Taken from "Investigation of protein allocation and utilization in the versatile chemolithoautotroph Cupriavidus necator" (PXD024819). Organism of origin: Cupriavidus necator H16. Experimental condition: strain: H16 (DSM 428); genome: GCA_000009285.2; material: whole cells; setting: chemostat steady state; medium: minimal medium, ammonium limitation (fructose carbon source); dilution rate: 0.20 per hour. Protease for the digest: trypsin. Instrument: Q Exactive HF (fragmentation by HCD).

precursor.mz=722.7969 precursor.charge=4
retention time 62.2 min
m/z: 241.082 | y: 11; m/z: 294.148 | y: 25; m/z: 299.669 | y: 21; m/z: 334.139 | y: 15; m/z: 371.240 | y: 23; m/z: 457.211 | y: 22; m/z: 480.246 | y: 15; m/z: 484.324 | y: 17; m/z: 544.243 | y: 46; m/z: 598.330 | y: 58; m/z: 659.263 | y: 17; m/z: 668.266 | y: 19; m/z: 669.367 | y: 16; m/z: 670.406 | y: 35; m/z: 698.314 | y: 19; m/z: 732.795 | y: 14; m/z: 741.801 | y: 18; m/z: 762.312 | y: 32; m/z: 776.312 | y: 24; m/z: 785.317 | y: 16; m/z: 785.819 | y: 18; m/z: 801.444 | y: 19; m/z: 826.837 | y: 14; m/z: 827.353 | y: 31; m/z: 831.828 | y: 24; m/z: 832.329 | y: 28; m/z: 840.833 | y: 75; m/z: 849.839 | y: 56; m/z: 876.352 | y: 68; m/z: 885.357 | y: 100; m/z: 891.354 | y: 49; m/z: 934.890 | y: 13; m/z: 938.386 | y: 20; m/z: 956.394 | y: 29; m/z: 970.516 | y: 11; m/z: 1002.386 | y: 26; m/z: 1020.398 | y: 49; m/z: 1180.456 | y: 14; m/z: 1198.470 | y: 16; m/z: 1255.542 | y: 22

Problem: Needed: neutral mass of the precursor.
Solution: In daltons, 2887.158, from (m/z − 1.00728) × 4.

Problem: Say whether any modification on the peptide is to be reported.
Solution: Yes. Modification list: dioxidation on W18 and oxidation on M21.

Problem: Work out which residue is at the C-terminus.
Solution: K, lysine.

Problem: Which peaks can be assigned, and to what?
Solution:
ion	m/z
y2	294.15
y3	457.21
y4	544.24
y5	762.31
y6	891.35
y7	1020.40
b9	1198.47
b10^2+	668.27
b11^2+	741.80
b12^2+	785.32
b13^2+	849.84
b14^2+	885.36
b15^2+	934.89
y4-64	480.25
y5-64	698.31
y6-64	827.35
y7-64	956.39
y7-18	1002.39
y10-64	1255.54
b9-18	1180.46
b10-18^2+	659.26
b11-18^2+	732.80
b12-18^2+	776.31
b13-18^2+	840.83
b14-18^2+	876.35
b12^2+ M+1	785.82

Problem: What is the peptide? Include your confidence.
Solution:
1. EFDYHDYLDHFSEAVEEW[+31.9898]SYM[+15.9949]K 90%

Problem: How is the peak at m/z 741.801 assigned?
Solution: The ion b11^2+ accounts for m/z 741.801: the first 11 residues (EFDYHDYLDHF), charge 2+.